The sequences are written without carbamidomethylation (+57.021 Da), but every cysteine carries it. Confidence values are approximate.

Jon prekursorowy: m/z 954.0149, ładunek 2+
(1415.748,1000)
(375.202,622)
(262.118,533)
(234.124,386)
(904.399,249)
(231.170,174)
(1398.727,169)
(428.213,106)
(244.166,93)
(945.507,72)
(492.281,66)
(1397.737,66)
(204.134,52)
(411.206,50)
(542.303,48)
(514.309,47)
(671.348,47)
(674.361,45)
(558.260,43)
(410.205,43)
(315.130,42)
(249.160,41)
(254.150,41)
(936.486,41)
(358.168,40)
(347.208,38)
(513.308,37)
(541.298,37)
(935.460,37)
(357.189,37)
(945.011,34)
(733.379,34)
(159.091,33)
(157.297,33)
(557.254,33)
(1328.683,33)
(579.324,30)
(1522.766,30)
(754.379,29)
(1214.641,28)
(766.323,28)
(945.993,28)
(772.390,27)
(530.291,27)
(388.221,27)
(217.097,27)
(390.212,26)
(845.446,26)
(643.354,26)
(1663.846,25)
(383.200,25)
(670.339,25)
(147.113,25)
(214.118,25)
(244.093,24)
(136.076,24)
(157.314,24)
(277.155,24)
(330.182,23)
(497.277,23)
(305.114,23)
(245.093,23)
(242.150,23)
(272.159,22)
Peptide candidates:
#1 GTLLGHNGWVTQIATNPK (confidence 90%)
PTMs: none
Molecular formula: C85H135N25O25
Calculated mass: 1906.0061 Da
Intensity explained: 10%
Bond coverage: 8 of 17
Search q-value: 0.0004
From protein: Small ribosomal subunit protein RACK1 (PSYICH_LOCUS9786, A0A9P0D1D7)
Location: 9-26
Stretches of unproven order: G1-L3, G8-I13, A14-N16
Assignments: {"y(1)": 147.11, "y(2)": 244.17, "y(5)": 530.29, "y(11)": 1214.64, "y(12)": 1328.68, "y(13)^2+": 733.38, "y(14)": 1522.77, "b(3)": 272.16, "b(6)": 579.32, "b(16)": 1663.85, "b(3)-18": 254.15, "precursor-18^2+": 945.01, "precursor-17^2+": 945.51, "imm W": 159.09}

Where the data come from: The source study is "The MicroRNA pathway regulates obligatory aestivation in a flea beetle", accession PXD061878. The origin of the sample is Psylliodes chrysocephalus. Recorded for this sample: material: whole body, adult females (pool of 4). The proteins underwent trypsin digestion. Spectra from Q Exactive, fragmentation method HCD.